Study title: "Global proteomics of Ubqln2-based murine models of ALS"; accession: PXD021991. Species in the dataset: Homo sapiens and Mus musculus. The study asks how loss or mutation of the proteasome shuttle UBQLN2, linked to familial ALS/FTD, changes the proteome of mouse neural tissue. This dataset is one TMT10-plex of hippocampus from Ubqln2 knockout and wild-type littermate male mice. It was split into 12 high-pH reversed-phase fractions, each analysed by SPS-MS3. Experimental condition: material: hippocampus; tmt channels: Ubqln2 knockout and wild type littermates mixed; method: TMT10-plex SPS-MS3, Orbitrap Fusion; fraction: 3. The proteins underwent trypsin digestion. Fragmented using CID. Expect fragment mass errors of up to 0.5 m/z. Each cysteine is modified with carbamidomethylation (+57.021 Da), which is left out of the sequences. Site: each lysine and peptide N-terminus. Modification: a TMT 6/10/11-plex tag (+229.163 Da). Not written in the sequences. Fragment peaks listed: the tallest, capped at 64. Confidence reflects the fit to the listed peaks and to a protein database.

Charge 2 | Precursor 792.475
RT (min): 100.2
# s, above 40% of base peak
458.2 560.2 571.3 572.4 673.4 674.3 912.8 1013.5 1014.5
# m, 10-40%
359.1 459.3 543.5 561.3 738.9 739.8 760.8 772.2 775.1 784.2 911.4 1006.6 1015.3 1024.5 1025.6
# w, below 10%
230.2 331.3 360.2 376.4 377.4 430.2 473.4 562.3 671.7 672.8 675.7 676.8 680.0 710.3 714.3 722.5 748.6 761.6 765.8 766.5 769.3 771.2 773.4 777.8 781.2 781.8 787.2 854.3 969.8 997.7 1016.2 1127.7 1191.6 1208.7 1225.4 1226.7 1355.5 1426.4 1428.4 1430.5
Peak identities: 359.1 = b1, 376.4 = y1, 377.4 = y1 13C, 430.2 = a2, 458.2 = b2, 459.3 = b2 13C, 560.2 = y3, 561.3 = y3 13C, 571.3 = b3, 673.4 = y4, 784.2 = p-NH3(2+), 911.4 = b6, 1006.6 = b7-H2O, 1013.5 = y7, 1024.5 = b7, 1191.6 = b9-NH3
Candidate peptides:
#1 EVIPQDIPSK: 98%
PTMs: only the fixed ones
Share of listed intensity explained: 44%
Cleavages seen: 6 of 9
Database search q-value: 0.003
Source protein: Protein piccolo (Pclo, Q9QYX7)
Protein positions: 225-234
Taxon: Mus musculus
Observed mass: 1582.935 Da